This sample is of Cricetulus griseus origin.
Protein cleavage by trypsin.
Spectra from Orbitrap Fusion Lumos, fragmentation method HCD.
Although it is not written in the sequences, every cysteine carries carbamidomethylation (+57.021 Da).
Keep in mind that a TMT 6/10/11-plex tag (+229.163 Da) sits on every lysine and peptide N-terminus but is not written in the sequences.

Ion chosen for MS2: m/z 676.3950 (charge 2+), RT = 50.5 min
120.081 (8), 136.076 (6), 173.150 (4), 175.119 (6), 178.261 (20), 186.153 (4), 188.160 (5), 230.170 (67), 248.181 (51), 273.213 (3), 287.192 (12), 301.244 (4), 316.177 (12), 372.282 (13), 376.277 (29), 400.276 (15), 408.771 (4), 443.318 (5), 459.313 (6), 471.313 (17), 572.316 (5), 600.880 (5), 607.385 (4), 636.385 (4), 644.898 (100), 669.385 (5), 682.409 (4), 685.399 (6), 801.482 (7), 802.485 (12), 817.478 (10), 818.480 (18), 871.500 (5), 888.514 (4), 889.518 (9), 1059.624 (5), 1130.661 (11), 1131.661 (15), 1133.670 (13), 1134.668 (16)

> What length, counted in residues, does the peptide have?
Length: 8 residues.

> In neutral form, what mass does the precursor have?
The value is 1350.775 Da, the product of (m/z − 1.00728) and 2.

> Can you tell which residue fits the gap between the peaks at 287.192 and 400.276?
The observed gap, 113.084, agrees with the residue mass of leucine or isoleucine (L/I), 113.084.

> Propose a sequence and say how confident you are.
1) GIAPNFM[+15.9949]K (0.95)

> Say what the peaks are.
376.277  y1 +K
287.192  b1 +G
400.276  b2 +I
471.313  b3 +A
682.409  b5 +PN
459.313  y2-CH4SO
817.478  y5-CH4SO
888.514  y6-CH4SO
372.282  a2
443.318  a3
120.081  imm(F)
230.170  whole tag

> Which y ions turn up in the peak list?
y1.

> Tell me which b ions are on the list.
b1, b2, b3 and b5.